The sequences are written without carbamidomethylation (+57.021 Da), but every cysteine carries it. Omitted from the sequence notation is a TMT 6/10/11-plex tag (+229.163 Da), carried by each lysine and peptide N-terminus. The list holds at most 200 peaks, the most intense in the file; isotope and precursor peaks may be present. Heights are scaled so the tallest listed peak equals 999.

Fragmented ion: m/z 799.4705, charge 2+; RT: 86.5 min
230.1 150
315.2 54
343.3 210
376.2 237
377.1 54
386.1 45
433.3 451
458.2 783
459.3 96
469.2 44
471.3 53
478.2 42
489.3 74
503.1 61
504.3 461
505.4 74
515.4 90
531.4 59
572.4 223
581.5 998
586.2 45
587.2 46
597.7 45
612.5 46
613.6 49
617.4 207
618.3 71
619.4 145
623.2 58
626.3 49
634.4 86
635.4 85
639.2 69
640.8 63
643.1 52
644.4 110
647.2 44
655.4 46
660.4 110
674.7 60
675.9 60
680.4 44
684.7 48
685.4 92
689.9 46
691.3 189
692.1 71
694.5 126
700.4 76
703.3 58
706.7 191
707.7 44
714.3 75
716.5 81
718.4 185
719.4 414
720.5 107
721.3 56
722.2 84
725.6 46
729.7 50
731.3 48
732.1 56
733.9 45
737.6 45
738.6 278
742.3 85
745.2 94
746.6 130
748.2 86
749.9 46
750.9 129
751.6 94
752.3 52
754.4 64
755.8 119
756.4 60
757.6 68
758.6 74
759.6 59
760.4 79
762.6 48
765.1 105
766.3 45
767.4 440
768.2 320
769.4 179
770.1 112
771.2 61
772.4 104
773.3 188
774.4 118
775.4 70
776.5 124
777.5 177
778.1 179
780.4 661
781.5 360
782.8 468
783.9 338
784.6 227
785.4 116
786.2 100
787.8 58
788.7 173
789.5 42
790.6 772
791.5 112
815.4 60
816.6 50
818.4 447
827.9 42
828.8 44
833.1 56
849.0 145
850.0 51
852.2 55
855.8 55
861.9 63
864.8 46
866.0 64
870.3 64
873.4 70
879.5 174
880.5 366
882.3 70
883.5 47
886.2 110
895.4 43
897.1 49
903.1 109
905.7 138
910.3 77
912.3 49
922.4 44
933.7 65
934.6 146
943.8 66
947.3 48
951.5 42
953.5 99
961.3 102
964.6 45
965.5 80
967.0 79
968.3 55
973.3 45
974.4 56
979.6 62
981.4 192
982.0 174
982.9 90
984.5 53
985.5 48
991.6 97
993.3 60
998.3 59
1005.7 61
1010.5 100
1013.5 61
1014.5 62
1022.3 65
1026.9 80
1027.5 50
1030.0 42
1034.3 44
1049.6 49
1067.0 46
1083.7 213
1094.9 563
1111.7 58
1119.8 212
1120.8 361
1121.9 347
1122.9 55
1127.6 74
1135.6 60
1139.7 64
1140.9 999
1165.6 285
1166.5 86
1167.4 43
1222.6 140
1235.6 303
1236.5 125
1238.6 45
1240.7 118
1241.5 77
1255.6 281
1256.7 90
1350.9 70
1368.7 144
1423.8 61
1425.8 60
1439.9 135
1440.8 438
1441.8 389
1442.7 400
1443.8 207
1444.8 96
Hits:
#1 LDGGFVYIAGK | 99%
Modified residues: only the fixed ones | Monoisotopic mass: 1596.9281 Da | Matched intensity: 28% | Cleavages seen: 10 of 10 | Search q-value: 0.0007 | Protein: Serotransferrin (TF, P02787) | Taxon: Homo sapiens | Residues whose order the peaks leave open: none
Annotated peaks: 315.2 -> a1; 343.3 -> b1; 376.2 -> y1; 377.1 -> y1+i; 433.3 -> y2; 458.2 -> b2; 459.3 -> b2+i; 504.3 -> y3; 505.4 -> y3+i; 515.4 -> b3; 572.4 -> b4; 617.4 -> y4; 618.3 -> y4+i; 691.3 -> a5; 719.4 -> b5; 720.5 -> b5+i; 780.4 -> y5; 781.5 -> y5+i; 790.6 -> prec-H2O²⁺; 818.4 -> b6; 879.5 -> y6; 953.5 -> a7; 981.4 -> b7; 1083.7 -> y8; 1165.6 -> b9; 1166.5 -> b9+i; 1222.6 -> b10; 1238.6 -> y10-NH3; 1255.6 -> y10; 1256.7 -> y10+i

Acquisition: The sample under study is from Homo sapiens. Conditions of this sample: material: bronchoalveolar lavage fluid supernatant; mixed groups: active TB pretreatment and end of treatment in one TMT set; extract: albumin and IgG depleted, C18 StageTip fractionated peptides; fraction: fraction 8. Peptides were produced with trypsin as the protease. The mass spectrometer used was Orbitrap Fusion Lumos, with CID as the fragmentation method. Fragment m/z values are accurate only to about 0.5.